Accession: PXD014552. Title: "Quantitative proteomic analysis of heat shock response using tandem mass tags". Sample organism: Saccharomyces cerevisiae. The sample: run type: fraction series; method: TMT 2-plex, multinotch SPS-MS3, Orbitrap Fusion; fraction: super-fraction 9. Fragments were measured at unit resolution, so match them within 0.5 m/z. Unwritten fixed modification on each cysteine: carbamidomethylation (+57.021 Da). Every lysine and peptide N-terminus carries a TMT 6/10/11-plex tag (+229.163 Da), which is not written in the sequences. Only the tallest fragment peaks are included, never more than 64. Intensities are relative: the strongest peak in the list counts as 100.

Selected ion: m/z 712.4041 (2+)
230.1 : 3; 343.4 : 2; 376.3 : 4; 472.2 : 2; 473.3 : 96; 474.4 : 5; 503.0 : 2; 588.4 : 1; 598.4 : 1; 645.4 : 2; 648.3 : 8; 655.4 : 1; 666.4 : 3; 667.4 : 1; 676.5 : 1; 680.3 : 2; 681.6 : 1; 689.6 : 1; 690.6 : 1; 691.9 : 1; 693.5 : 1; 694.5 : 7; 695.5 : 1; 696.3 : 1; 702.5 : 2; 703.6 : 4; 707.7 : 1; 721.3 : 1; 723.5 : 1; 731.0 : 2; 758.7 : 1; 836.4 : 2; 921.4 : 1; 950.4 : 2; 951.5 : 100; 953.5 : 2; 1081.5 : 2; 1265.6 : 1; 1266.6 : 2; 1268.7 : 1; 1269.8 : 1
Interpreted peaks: y_1+ +K at 376.3; y_2+ +P at 473.3; b_1+ +L at 343.4; b_3+ +CY at 666.4; b_5+ +GL at 836.4; b_6+ +D at 951.5; b_3-H2O+ at 648.3; p-H2O++ at 703.6; y_2+ iso1 at 474.4; b_3+ iso1 at 667.4
Peptide: LCYGLDPK
Assignment confidence: almost certain
Modifications: only the fixed ones | Mass error: -0.7 ppm | Protein match: Ribonucleoside-diphosphate reductase large chain 1 (RNR1, P21524) | Residues: 25-32 | Measured neutral mass: 1422.794 Da